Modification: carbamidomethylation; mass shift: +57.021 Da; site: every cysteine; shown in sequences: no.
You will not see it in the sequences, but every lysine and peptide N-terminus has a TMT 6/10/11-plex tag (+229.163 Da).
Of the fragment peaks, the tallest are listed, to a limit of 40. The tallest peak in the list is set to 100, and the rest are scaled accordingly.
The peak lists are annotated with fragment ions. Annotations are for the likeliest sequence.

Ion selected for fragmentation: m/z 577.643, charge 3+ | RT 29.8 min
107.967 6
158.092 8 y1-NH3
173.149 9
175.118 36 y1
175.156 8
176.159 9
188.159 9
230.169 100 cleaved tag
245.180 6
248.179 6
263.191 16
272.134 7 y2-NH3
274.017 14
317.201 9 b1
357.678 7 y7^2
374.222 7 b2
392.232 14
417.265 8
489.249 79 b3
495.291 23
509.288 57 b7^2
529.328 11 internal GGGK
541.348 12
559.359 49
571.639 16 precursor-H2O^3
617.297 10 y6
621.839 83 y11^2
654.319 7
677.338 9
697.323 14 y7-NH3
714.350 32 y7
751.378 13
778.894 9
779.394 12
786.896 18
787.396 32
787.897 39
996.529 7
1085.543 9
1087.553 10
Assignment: SGN[Deamidated]GGGKPPSGSNR
Match confidence: 0.90
PTMs: deamidation on N3
Chemical formula: C65[13C]8H121N21[15N]2O25
Protein match: Cohesin subunit SA-2 (Stag2, O35638)
Observed mass: 1729.907 Da
Residues whose order the peaks leave open: G4-K7, P9-N13

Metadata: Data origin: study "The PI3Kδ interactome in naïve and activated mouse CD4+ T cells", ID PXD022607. Sample organism: Mus musculus. The sample: material: CD4+ T cell blasts; extract: streptavidin affinity purification; mixed: p110δ-AviTag vs control pull-down, unstimulated vs TCR-stimulated. The sample was digested using trypsin. Peptides were fragmented with HCD and the spectra were recorded on Q Exactive Plus.